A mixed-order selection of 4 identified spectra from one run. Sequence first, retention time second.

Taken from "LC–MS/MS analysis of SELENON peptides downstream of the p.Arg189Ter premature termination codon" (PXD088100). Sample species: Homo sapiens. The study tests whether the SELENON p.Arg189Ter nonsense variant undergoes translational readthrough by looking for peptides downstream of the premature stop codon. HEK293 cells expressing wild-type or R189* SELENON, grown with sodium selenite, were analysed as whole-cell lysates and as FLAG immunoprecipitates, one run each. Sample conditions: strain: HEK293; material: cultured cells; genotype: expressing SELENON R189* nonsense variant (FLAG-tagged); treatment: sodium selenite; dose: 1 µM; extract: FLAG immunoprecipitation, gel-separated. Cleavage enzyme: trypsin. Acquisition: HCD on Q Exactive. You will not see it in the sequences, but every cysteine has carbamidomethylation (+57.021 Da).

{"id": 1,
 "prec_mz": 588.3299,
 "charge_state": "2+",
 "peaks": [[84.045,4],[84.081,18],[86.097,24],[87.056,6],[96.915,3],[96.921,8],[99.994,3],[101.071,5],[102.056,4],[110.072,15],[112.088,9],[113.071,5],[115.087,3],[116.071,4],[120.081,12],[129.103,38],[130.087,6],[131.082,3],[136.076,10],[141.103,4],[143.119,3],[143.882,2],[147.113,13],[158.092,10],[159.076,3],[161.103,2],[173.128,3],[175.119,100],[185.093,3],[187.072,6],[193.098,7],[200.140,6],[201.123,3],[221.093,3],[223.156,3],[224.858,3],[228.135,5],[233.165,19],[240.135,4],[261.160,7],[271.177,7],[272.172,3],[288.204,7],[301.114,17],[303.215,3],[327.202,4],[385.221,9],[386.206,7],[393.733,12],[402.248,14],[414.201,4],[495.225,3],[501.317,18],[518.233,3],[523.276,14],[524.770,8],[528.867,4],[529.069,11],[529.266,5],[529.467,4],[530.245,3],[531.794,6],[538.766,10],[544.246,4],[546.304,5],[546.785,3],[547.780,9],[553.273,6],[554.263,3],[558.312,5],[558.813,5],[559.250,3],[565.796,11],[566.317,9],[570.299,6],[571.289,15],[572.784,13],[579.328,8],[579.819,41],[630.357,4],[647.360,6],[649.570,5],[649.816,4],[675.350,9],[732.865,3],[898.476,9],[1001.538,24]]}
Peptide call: LFEREPTKR
Confidence: 99%
Next best: -
Assignments:
ion	m/z
imm E-H2O	84.045
imm K-NH3	84.081
imm L/I	86.097
imm E	102.056
imm R-NH3	112.088
imm F	120.081
y1-NH3	158.092
y1	175.119
a2	233.165
b2	261.160
y2	303.215
internal PTK	327.202
y6-NH3++	385.221
y6++	393.733
y4	501.317
y8-NH3++	523.276
y8++	531.794
b4	546.304
parent-H2O++	579.328
parent-NH3++	579.819
y5	630.357
b5	675.350
y7-NH3	898.476
b8	1001.538
Eluted at 14.6 min

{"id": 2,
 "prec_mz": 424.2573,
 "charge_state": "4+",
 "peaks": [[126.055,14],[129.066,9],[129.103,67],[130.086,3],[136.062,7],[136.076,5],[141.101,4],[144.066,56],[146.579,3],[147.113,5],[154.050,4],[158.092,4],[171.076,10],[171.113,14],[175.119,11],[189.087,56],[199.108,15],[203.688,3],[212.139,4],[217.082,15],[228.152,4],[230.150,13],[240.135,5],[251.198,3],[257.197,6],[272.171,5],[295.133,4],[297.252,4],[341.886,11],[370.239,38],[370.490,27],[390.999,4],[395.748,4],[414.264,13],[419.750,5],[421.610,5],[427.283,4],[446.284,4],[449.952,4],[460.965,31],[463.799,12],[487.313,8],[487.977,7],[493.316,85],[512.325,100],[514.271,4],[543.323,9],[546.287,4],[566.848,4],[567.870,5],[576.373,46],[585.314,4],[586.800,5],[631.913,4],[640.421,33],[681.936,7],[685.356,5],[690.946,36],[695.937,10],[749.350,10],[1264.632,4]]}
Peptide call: DTPTKKPVKRPGTIR
Confidence: 99%
Next best: -
Assignments:
ion	m/z
y1-NH3	158.092
internal TP-CO	171.113
y1	175.119
a2	189.087
internal TP	199.108
internal TK-H2O	212.139
b2	217.082
internal TK	230.150
internal KK	257.197
y9+++	341.886
y13++++	370.239
y13++++ isotope	370.490
y7++	414.264
parent-H2O++++	419.750
y11+++	427.283
y12+++	460.965
y8++	463.799
y13+++	493.316
y9++	512.325
y5	543.323
y10++	576.373
y11-NH3++	631.913
y11++	640.421
y12-H2O++	681.936
y12++	690.946
Eluted at 12.8 min

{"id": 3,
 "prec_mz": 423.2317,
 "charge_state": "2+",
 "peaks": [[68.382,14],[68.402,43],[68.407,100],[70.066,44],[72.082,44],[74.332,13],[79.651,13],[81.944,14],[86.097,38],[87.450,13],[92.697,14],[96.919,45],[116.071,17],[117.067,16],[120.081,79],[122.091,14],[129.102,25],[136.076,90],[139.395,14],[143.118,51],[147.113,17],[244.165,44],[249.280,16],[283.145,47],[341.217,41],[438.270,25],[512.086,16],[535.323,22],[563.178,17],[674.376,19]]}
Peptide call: FYPPPPK
Confidence: 99%
Next best: -
Assignments:
ion	m/z
imm P	70.066
imm F	120.081
y1-H2O	129.102
imm Y	136.076
y1	147.113
y2	244.165
a2	283.145
y3	341.217
y4	438.270
y5	535.323
Eluted at 17.7 min

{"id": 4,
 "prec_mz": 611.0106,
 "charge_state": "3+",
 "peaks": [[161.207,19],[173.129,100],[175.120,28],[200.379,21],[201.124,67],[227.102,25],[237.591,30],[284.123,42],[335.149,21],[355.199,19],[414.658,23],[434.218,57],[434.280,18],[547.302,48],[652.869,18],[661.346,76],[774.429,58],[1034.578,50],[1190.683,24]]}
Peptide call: SILTPEGVFILNLVCR
Confidence: 99%
Next best: -
Assignments:
ion	m/z
a2	173.129
y1	175.120
b2	201.124
internal PE	227.102
internal PEG	284.123
y2	335.149
y3	434.218
y4	547.302
y5	661.346
y6	774.429
y8	1034.578
y10	1190.683
Eluted at 33.4 min